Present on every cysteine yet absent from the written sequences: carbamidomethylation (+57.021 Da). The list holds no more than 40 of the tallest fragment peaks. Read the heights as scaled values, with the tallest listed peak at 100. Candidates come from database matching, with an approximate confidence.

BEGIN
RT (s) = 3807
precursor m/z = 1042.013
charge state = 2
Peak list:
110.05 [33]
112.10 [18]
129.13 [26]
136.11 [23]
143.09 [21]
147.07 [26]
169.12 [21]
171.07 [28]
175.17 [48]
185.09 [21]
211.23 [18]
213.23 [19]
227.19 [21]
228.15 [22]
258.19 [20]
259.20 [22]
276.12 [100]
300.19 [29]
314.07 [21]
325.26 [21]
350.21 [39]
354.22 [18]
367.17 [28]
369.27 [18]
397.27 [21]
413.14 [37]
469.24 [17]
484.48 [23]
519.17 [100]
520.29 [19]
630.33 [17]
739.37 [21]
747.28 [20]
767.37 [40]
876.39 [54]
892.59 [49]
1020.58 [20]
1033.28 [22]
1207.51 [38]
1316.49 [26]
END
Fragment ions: y1 at 175.17 | y2 at 276.12 | y4 at 519.17 | y6 at 747.28 | y7 at 876.39 | y11 at 1316.49 | y15++ at 892.59 | b2 at 171.07 | b3 at 300.19 | b7 at 767.37 | b11 at 1207.51 | y2-H2O at 258.19 | y2-NH3 at 259.20 | a2 at 143.09 | a7 at 739.37 | p-H2O++ at 1033.28 | y4 13C at 520.29
Best match: GLETPLRPPMDELDNETR - good
PTMs: none
Theoretical neutral mass: 2082.0052 Da
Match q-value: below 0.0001
Precursor neutral mass: 2082.011 Da
Residues the ladder does not order: G1-L2, T4-R7, P8-D11, L13-D14, N15-E16

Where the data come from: The sample was obtained from Salmonella phage SPN3US. Experimental condition: material: cells; medium: M9CA medium with glucose. The digesting enzyme was trypsin. Instrument used: Orbitrap Fusion Lumos. Fragment m/z values are accurate only to about 0.5.